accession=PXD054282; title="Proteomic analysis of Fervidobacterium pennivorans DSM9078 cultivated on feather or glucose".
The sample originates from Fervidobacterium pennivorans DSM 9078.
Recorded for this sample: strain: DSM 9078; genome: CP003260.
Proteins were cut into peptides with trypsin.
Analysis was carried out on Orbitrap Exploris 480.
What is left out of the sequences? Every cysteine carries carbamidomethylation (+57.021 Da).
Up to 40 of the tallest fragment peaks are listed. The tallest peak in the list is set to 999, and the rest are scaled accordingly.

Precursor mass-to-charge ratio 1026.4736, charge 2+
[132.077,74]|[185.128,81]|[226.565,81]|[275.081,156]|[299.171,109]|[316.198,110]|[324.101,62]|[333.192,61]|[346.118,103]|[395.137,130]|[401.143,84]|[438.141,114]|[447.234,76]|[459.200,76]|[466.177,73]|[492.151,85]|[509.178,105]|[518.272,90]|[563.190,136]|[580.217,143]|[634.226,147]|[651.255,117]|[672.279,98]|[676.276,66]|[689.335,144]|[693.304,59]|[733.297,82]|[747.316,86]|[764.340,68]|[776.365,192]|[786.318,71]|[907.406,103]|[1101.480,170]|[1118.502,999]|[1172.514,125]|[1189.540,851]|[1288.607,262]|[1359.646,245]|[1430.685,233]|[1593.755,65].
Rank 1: IANCYAAVAPNMSGNANWK - 0.99
Molecular formula: C88H134N26O27S2 | Theoretical neutral mass: 2050.9353 Da | Mass error: -1.3 ppm | Share of listed intensity explained: 80% | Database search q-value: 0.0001 | Protein match: GLUG motif-containing protein (Ferpe_1998, H9UEV3) | Protein positions: 693-711 | Neutral mass: 2050.933 Da
Fragment matches: 185.128 = b2; 275.081 = NC internal; 299.171 = b3; 324.101 = CY internal; 333.192 = y2; 346.118 = ANC internal; 395.137 = CYA internal; 438.141 = NCY internal; 447.234 = y3; 459.200 = b4; 466.177 = CYAA internal; 509.178 = ANCY internal; 518.272 = y4; 676.276 = b6-NH3; 689.335 = y6; 693.304 = b6; 747.316 = b7-NH3; 764.340 = b7; 776.365 = y7; 907.406 = y8; 1101.480 = y10-NH3; 1118.502 = y10; 1172.514 = y11-NH3; 1189.540 = y11; 1288.607 = y12; 1359.646 = y13; 1430.685 = y14; 1593.755 = y15